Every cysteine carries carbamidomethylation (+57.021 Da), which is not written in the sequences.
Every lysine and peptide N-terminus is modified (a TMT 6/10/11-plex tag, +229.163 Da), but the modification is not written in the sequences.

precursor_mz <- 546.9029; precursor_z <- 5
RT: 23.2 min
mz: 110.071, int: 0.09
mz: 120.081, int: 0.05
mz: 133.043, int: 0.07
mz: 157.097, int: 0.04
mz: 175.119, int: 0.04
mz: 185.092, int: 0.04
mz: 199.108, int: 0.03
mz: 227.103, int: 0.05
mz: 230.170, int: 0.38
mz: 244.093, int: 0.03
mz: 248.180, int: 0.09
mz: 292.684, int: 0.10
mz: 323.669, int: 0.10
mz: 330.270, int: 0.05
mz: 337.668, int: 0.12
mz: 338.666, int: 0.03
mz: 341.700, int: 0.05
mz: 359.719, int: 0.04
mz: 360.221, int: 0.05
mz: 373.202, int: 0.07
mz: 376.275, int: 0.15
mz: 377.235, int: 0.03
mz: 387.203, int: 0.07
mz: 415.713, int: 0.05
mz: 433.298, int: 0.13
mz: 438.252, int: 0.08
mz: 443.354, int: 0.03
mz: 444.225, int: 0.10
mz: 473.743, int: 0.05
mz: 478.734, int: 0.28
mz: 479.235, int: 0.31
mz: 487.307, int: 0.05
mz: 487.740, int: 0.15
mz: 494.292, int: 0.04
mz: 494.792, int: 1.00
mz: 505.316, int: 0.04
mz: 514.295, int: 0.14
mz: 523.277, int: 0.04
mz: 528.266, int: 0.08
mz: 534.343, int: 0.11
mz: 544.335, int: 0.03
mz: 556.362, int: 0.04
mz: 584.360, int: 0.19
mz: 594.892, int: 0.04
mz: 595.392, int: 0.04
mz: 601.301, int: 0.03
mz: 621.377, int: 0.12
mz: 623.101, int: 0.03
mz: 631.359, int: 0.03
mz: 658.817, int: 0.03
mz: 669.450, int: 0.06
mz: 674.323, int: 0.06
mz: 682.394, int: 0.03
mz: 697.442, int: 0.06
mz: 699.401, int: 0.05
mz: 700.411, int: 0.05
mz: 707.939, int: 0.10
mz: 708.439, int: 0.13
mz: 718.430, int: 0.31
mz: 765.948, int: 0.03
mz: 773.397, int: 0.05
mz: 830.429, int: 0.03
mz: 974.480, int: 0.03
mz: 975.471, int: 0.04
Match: FHCVGGSVQDPEKIPSTGK - firm, 99%
Mods: only the fixed ones; Molecular formula: C112[13C]12H199N28[15N]3O35S; Calculated monoisotopic mass: 2729.4779 Da; Backbone bonds with an ion: 15 of 18; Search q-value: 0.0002; Protein: Neuroendocrine convertase 2 (PCSK2, P16519); Location: 466-484; Taxon: Homo sapiens; Observed mass: 2729.478 Da; Residues whose order the peaks leave open: V8-Q9, P11-E12, K13-I14
Interpreted peaks: 110.07 (imm(H)), 120.08 (imm(F)), 133.04 (imm(C(cam))), 157.10 (VG internal), 185.09 (PS internal), 199.11 (PE-CO internal), 227.10 (PE internal), 230.17 (tag ion), 244.09 (QD internal), 337.67 (b3++), 359.72 (y5++), 376.28 (y1), 377.24 (b1), 387.20 (b4++), 415.71 (b5++), 433.30 (y2), 444.23 (b6++), 478.73 (b7-H2O++), 479.24 (b7-H2O++ isotope), 487.31 (EK internal), 487.74 (b7++), 514.30 (b2), 528.27 (b8-H2O++), 534.34 (y3), 584.36 (PEK internal), 594.89 (y7++), 595.39 (y7++ isotope), 601.30 (b9++), 621.38 (y4), 658.82 (b10++), 674.32 (b3), 697.44 (PEKI internal), 700.41 (y5-H2O), 707.94 (y9++), 708.44 (y9++ isotope), 718.43 (y5), 773.40 (b4), 830.43 (b5), 974.48 (b7)

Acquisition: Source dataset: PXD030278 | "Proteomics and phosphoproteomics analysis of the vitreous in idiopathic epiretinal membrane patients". The sample was taken from Homo sapiens. Conditions of this sample: material: vitreous humor. The protease used was trypsin. Instrument: Orbitrap Exploris 480, HCD.